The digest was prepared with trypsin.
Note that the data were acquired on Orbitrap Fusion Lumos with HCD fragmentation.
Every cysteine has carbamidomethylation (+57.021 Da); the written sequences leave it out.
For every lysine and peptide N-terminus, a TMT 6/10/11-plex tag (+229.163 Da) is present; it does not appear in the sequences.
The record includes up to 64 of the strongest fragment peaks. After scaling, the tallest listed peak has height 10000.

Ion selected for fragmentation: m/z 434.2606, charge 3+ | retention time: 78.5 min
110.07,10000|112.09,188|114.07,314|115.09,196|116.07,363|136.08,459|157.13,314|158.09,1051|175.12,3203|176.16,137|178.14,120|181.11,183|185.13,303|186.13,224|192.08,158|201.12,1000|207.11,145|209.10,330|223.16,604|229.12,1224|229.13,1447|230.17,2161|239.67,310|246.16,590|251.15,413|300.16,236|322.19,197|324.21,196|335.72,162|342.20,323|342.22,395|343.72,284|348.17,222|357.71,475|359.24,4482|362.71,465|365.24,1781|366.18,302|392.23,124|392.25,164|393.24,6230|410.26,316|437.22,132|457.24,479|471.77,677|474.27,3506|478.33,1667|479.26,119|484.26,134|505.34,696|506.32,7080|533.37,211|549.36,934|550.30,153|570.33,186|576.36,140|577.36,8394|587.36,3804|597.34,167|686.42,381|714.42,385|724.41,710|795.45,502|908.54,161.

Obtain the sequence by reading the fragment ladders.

At charge 3+, a precursor m/z of 434.2606 gives a neutral mass of 1299.760 Da.

y ladder, starting at 19.018 for water plus a proton, read from the C-terminus:
y1 175.12: +156.10 = R
y2 246.16: +71.04 = A
y3 359.24: +113.08 = L/I
y4 474.27: +115.03 = D
y5 587.36: +113.09 = L/I
y6 724.41: +137.05 = H
y7 795.45: +71.04 = A
y8 908.54: +113.09 = L/I
End of the y ladder to MH+: 392.23 = Y with the terminal +229.16

Here is the b series, read from the N-terminus and starting from a proton (1.007):
b1 393.24: +392.23 = Y with the terminal +229.16
b2 506.32: +113.08 = L/I
b3 577.36: +71.04 = A
b4 714.42: +137.06 = H

The assignment is YIAHLDLAR, and calculation gives its mass as 1299.750 Da. Caveat: nothing in these steps tells L from I.

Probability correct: 99%
Fragment matches: Imm-H at 110.07, Imm-R-NH3 at 112.09, Imm-Y at 136.08, IA-CO internal at 157.13, y1-NH3 at 158.09, y1 at 175.12, AH-CO internal at 181.11, IA internal at 185.13, LD-CO internal at 201.12, AH internal at 209.10, HL-CO internal at 223.16, LD internal at 229.12, y2-NH3 at 229.13, intact tag at 230.17, y2 at 246.16, HL internal at 251.15, DLA internal at 300.16, IAH internal at 322.19, LDL internal at 342.20, y3-NH3 at 342.22, b4++ at 357.71, y3 at 359.24, y6++ at 362.71, a1 at 365.24, HLD internal at 366.18, b1 at 393.24, AHLD internal at 437.22, y4-NH3 at 457.24, b6++ at 471.77, y4 at 474.27, a2 at 478.33, HLDL internal at 479.26, b2 at 506.32, a3 at 549.36, y5-NH3 at 570.33, b3 at 577.36, y5 at 587.36, a4 at 686.42, b4 at 714.42, y6 at 724.41, y7 at 795.45, y8 at 908.54